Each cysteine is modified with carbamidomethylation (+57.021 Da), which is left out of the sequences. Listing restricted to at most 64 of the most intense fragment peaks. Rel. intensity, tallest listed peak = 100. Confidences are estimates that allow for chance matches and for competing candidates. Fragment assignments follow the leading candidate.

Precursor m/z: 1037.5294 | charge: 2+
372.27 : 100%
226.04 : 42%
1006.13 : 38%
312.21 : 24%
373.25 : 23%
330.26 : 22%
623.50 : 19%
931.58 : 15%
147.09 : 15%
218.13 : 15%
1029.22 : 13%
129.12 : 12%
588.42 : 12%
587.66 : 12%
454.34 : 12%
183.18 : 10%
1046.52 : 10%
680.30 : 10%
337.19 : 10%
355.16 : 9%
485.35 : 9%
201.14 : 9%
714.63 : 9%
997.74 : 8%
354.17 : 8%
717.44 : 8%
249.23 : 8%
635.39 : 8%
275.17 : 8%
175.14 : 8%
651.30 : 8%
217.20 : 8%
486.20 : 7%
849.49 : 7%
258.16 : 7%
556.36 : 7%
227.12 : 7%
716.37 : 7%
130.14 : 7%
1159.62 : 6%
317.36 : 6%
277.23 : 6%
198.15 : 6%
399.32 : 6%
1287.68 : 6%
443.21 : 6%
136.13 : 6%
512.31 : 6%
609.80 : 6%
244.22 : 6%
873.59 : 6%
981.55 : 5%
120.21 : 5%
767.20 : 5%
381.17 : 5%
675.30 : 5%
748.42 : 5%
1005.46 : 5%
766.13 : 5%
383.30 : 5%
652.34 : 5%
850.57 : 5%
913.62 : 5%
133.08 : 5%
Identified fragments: y3 at 372.27, a2 at 226.04, y3 13C at 373.25, b13++ at 623.50, y1 at 147.09, a1 or y1-H2O at 129.12, a4 at 454.34, a3 or y3-NH3 at 355.16, y4 at 485.35, y3-H2O at 354.17, y2 at 275.17, y2-NH3 at 258.16, y5 at 556.36, y6 at 716.37, y12++ at 609.80, immonium F at 120.21, b3 at 383.30, b9 at 913.62
Top candidate: RPEVM[Oxidation]GGLGGFGALCALPQK
Assignment confidence: 75%
Precursor neutral mass: 2073.044 Da

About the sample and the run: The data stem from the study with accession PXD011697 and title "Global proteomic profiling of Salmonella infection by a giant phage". The sample material stems from Salmonella phage SPN3US. The peptides come from proteins digested with trypsin. The experiment used Orbitrap Fusion Lumos as its mass spectrometer. Fragment masses are of low resolution, good to about 0.5 m/z.